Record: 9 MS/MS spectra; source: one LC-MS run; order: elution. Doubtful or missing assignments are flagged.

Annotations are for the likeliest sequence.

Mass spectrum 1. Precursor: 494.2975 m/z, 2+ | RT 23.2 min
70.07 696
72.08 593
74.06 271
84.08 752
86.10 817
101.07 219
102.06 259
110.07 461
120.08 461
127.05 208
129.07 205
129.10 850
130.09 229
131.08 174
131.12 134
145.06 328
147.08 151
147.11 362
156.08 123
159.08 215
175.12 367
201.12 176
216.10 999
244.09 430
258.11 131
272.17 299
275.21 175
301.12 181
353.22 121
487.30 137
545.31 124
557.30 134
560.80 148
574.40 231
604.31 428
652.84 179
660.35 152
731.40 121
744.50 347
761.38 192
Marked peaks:
- y1 +K, 147.11
- y6, 660.35
- y7 +A, 731.40
- y1-H2O, 129.10
- y1-NH3, 130.09
- immonium K-NH3, 84.08
- immonium L/I, 86.10
- immonium E, 102.06
Matches: {"KKAAELAEK": "leaning"}
Precursor neutral mass: 986.580 Da

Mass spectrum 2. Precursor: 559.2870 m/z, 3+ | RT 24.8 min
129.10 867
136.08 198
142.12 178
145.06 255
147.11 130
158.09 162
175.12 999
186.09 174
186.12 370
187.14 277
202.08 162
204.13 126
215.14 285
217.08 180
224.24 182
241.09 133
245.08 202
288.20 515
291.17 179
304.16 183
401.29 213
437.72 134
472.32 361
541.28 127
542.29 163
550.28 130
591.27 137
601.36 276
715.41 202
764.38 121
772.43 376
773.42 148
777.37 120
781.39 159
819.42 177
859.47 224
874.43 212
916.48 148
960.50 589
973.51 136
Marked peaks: no assignments
Matches: unidentified
Precursor neutral mass: 1674.839 Da

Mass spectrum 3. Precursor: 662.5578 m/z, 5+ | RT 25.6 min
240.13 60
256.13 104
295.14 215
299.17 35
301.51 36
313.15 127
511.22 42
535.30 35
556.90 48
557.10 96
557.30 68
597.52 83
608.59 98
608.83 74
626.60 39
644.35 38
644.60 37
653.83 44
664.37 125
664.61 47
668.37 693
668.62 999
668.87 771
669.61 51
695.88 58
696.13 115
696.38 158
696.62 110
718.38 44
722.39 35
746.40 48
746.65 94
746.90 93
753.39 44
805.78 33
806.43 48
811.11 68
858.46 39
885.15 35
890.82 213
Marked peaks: no assignments
Matches: no confident match
Precursor neutral mass: 3307.753 Da

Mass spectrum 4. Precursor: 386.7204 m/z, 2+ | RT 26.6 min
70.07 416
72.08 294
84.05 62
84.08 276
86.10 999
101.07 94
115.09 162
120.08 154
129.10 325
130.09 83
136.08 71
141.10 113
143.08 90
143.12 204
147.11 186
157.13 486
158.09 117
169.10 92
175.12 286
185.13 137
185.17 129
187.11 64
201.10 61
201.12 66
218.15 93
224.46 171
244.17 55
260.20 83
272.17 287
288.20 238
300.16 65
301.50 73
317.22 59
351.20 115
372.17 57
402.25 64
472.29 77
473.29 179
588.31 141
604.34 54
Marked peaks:
- y1 +R, 175.12
- y4 +GLG, 402.25
- y5 +A, 473.29
- y6 +D, 588.31
- y7++ +L, 351.20
- b2 +AL, 185.13
- b3 +D, 300.16
- y1-NH3, 158.09
- a2, 157.13
- immonium L/I, 86.10
Matches: {"ALDAGLGR": "leaning"}
Precursor neutral mass: 771.426 Da

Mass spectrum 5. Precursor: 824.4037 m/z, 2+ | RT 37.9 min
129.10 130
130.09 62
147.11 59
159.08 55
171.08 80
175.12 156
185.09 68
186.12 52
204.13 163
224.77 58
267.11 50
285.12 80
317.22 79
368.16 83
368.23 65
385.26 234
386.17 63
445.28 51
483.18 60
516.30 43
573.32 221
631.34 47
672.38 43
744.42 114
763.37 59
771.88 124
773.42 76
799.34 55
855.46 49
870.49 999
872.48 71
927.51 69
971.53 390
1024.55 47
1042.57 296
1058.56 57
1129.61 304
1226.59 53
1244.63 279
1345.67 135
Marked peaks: no assignments
Matches: no peptide assigned
Precursor neutral mass: 1646.793 Da

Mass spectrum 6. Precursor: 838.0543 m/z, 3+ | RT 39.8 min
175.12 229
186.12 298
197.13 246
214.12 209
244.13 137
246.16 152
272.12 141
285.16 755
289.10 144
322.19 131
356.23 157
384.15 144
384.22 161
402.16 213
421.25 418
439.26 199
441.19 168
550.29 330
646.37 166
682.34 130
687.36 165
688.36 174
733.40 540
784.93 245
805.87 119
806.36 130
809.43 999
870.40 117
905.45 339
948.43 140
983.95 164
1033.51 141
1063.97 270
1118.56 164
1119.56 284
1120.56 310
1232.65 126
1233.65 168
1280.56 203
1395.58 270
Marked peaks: no assignments
Matches: no confident match
Precursor neutral mass: 2511.141 Da

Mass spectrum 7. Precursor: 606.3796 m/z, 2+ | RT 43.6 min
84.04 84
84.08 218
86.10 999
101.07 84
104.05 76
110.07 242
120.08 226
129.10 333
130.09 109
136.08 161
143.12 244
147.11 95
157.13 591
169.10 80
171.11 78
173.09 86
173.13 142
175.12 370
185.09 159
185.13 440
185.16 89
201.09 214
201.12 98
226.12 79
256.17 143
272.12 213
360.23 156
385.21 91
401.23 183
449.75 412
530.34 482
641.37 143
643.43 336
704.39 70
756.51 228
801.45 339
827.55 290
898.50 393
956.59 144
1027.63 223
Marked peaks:
- y1 +R, 175.12
- y7, 956.59
- y8 +A, 1027.63
- b2 +AL, 185.13
- b3 +A, 256.17
- a2, 157.13
- immonium L/I, 86.10
Matches: {"ALAGWLRRLR": "doubtful"}
Precursor neutral mass: 1210.745 Da

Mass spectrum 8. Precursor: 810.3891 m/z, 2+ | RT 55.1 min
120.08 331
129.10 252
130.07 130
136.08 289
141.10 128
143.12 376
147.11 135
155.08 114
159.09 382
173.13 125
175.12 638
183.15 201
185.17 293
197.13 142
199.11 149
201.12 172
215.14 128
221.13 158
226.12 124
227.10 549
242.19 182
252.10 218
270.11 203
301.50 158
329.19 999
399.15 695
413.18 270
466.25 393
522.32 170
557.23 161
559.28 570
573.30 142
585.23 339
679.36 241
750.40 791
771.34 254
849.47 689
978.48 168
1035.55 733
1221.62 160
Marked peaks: no assignments
Matches: not identified
Precursor neutral mass: 1618.764 Da

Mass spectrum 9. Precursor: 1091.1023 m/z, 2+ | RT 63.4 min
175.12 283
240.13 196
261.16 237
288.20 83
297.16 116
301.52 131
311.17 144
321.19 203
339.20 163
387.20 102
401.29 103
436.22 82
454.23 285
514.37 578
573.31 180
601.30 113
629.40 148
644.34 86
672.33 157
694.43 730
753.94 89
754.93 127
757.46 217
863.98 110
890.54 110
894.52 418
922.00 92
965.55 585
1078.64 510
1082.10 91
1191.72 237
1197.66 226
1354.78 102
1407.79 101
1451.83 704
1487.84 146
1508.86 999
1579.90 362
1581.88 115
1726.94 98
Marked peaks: no assignments
Matches: unidentified
Precursor neutral mass: 2180.190 Da

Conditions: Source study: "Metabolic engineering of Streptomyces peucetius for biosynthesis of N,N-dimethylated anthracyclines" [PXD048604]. Sampled organism(s): Streptomyces peucetius subsp. caesius. The protease used was trypsin. Instrument = Q Exactive HF; fragmentation = HCD.